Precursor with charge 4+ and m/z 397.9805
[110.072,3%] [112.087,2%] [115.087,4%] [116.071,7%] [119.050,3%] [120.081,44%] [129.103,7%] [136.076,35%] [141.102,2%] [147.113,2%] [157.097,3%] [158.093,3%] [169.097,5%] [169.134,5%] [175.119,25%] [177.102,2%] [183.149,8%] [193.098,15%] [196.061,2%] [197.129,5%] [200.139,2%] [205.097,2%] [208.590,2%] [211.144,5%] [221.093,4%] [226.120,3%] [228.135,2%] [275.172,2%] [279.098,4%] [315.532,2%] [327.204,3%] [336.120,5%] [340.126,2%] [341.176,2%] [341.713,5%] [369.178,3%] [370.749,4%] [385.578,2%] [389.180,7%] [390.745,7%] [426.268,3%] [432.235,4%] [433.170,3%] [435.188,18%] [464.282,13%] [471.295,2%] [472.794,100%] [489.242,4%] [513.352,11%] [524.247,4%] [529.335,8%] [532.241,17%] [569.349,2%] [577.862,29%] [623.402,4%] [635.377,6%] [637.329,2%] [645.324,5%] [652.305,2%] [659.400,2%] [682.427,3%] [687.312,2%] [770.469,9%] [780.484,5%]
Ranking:
1. VGYDPLFGARPLKR [0.99]
Modifications: none
Chemical formula: C74H117N21O18
Backbone bonds with an ion: 8 of 13
Neutral mass: 1587.893 Da
Assigned peaks:
| m/z | ion |
|---|---|
| 112.087 | immonium R-NH3 |
| 120.081 | immonium F |
| 129.103 | a2 |
| 136.076 | immonium Y |
| 157.097 | b2 |
| 158.093 | y1-NH3 |
| 175.119 | y1 |
| 177.102 | FG-CO internal |
| 183.149 | PL-CO internal |
| 193.098 | GY-CO internal |
| 200.139 | y3-NH3++ |
| 205.097 | FG internal |
| 211.144 | PL internal |
| 221.093 | GY internal |
| 279.098 | YD internal |
| 315.532 | y8+++ |
| 336.120 | GYD internal |
| 370.749 | y6++ |
| 385.578 | y10+++ |
| 390.745 | y7-NH3++ |
| 432.235 | FGAR internal |
| 433.170 | GYDP internal |
| 435.188 | b4 |
| 464.282 | y8-NH3++ |
| 472.794 | y8++ |
| 513.352 | y4 |
| 529.335 | y9++ |
| 532.241 | b5 |
| 569.349 | y10-NH3++ |
| 577.862 | y10++ |
| 635.377 | y11++ |
| 645.324 | b6 |
| 780.484 | y7-NH3 |

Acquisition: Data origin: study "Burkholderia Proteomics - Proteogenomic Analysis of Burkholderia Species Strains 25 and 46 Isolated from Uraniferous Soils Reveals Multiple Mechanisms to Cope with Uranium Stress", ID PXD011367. The sample derives from Burkholderia sp. H5.7(2011). Two Burkholderia strains isolated from uranium-contaminated soil were grown in microcosms with or without uranyl nitrate to study how they cope with uranium stress. Cell proteomes from treated and untreated cultures at day 1, the time of maximum uranium depletion, were compared by label-free shotgun proteomics alongside genome sequencing. Conditions of this sample: strain: SRS-46; genome: SAMN08567954; material: cells; treatment: untreated (no uranium); dose: 0 µM uranium; time: 1 day; medium: 4 M medium with 0.04% yeast extract. Protease used: trypsin. The data come from Q Exactive.